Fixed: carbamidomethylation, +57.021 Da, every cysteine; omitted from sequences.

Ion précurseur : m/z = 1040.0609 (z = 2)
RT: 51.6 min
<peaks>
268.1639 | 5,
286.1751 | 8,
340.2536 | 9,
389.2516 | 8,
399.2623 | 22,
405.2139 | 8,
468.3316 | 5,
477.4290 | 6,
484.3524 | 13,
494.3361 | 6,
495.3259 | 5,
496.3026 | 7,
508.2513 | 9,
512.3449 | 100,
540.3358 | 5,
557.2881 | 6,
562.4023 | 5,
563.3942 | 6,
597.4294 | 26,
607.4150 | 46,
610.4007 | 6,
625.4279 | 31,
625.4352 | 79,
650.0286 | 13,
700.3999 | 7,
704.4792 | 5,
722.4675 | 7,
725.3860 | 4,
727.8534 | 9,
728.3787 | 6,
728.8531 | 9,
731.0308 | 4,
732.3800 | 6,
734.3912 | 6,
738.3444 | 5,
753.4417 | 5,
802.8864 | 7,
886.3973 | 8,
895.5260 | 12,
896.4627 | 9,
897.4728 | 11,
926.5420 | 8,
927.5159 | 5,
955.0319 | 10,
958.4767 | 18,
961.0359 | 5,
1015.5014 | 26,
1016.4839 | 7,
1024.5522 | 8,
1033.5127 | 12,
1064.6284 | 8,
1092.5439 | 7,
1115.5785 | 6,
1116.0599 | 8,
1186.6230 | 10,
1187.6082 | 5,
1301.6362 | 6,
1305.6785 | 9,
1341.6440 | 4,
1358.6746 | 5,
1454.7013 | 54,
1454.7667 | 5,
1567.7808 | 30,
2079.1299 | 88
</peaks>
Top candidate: ATLLLLPGDGIGPEVCAQVR, probability 90%
Formula: C91H155N25O28S
Cleavages seen: 8 of 19
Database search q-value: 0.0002
Protein match: 3-isopropylmalate dehydrogenase (leuB, Q9ABN3)
Protein positions: 2-21
Taxon: Caulobacter vibrioides
Neutral mass: 2078.107 Da
Order taken from the database: A1-L3, G8-I11, P13-E14, V15-R20
Ions assigned: 732.3800 = y6 | 958.4767 = y8 | 1015.5014 = y9 | 1454.7013 = y14 | 727.8534 = y14++ | 1567.7808 = y15 | 897.4728 = y17++ | 286.1751 = b3 | 399.2623 = b4 | 512.3449 = b5 | 625.4279 = b6 | 722.4675 = b7 | 1064.6284 = b11 | 268.1639 = b3-H2O | 494.3361 = b5-H2O | 607.4150 = b6-H2O | 704.4792 = b7-H2O | 597.4294 = a6 | 2079.1299 = prec

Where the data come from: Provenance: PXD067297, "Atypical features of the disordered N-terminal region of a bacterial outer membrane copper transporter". The origin of the sample is Caulobacter vibrioides NA1000. Conditions of this sample: strain: NA1000; medium: PYE. enzyme=trypsin. Instrument | timsTOF Pro.